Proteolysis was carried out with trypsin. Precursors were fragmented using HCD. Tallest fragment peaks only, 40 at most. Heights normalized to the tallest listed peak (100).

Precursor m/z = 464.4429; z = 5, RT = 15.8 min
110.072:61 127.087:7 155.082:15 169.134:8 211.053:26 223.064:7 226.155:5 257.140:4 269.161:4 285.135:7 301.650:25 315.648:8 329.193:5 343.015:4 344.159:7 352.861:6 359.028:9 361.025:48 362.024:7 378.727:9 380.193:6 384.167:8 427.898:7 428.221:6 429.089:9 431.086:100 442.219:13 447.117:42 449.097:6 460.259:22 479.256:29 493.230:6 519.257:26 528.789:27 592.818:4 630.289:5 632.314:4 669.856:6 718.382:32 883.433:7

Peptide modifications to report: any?
No modifications to list.

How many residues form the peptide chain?
21 residues long.

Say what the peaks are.
329.193 [y3]; 378.727 [y7²⁺]; 460.259 [y8²⁺]; 528.789 [y9²⁺]; 352.861 [y9³⁺]; 592.818 [y10²⁺]; 427.898 [y11³⁺]; 669.856 [y12²⁺]; 718.382 [y13²⁺]; 479.256 [y13³⁺]; 285.135 [b2]; 493.230 [b4]; 630.289 [b5]; 315.648 [b5²⁺]; 344.159 [b6²⁺]; 883.433 [b8]; 442.219 [b8²⁺]; 519.257 [b10²⁺]; 257.140 [a2]; 127.087 [internal-GP-CO]; 155.082 [internal-GP]; 380.193 [internal-PGPQ]; 110.072 [imm(H)]

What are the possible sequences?
HFHAHGPVPGPQHYTLGRPGR
Reliability: firm

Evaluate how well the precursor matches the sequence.
Using the theoretical m/z of 464.4419, one obtains an error of +2.2 ppm.

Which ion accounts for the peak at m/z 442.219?
The peak at m/z 442.219 belongs to b8²⁺, i.e. the first 8 residues (HFHAHGPV), charge 2+.

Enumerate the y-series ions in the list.
y3, y7, y8, y9, y10, y11, y12 and y13.